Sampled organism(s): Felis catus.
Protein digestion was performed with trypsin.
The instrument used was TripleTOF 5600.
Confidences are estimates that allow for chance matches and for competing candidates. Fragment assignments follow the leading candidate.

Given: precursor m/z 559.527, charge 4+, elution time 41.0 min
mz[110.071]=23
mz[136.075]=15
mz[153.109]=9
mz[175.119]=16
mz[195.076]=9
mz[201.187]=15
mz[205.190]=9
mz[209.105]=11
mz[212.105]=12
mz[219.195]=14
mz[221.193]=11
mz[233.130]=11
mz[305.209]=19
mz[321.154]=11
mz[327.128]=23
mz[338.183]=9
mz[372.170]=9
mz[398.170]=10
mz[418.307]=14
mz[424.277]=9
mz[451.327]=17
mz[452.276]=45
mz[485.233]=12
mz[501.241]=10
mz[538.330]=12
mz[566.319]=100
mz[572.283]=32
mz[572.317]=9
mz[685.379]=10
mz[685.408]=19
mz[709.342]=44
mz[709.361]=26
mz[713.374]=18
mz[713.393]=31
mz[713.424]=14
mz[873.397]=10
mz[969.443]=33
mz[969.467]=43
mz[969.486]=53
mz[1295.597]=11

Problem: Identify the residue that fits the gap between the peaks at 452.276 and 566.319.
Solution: Peak-to-peak difference 114.043; matches asparagine (N), residue mass 114.043.

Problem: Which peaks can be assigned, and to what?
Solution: 175.12 (y1) | 338.18 (y2) | 501.24 (y3) | 572.28 (y4) | 709.34 (y5) | 969.47 (y7) | 485.23 (y7(2+)) | 1295.60 (y10) | 452.28 (b1) | 566.32 (b2) | 713.39 (b3) | 321.15 (y2-NH3) | 538.33 (a2) | 209.11 (int(HA)) | 212.11 (int(NP)) | 327.13 (int(PND)) | 398.17 (int(AYY)) | 110.07 (immonium H) | 136.08 (immonium Y)

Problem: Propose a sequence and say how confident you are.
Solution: (itraq8)-FNFLNPNDPYHAYYR
Confidence: secure, 99%
Lower-ranked matches: none found

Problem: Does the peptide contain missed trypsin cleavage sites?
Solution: There are none.

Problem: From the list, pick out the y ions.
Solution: y1, y2, y3, y4, y5, y7 and y10.